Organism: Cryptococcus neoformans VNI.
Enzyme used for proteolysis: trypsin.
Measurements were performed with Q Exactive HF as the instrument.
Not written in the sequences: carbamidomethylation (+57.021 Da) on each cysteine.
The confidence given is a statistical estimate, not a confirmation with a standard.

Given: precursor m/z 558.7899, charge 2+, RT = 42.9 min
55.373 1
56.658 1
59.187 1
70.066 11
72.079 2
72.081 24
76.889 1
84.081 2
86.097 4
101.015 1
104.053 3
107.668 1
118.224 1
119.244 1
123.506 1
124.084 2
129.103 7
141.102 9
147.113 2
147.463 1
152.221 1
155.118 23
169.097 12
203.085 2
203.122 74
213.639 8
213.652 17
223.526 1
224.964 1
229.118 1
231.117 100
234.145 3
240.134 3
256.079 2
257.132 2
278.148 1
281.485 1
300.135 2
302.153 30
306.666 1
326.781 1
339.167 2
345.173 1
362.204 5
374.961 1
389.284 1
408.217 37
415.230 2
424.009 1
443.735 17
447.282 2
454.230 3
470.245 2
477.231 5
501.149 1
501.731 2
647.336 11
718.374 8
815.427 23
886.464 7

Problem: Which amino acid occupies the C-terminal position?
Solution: Lysine, written K.

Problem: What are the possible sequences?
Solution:
1. VMAPAGLDQSK (0.99)

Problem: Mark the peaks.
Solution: 70.066 (P immonium), 72.081 (V immonium), 84.081 (K-NH3 immonium), 86.097 (L/I immonium), 104.053 (M immonium), 129.103 (y1-H2O), 141.102 (int AP-CO), 147.113 (y1), 169.097 (int AP), 203.085 (int MA), 203.122 (a2), 229.118 (int LD), 231.117 (b2), 234.145 (y2), 240.134 (int APA), 300.135 (int MAP), 302.153 (b3), 345.173 (y3-NH3), 362.204 (y3), 408.217 (y8++), 443.735 (y9++), 454.230 (int PAGLD), 470.245 (b5), 477.231 (y4), 647.336 (y6), 718.374 (y7), 815.427 (y8), 886.464 (y9)

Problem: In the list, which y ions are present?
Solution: y1, y2, y3, y4, y6, y7, y8 and y9.

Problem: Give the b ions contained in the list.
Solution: b2, b3 and b5.

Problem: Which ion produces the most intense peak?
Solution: m/z 231.117 is assigned as b2, that is, the first 2 residues (VM), charge 1+.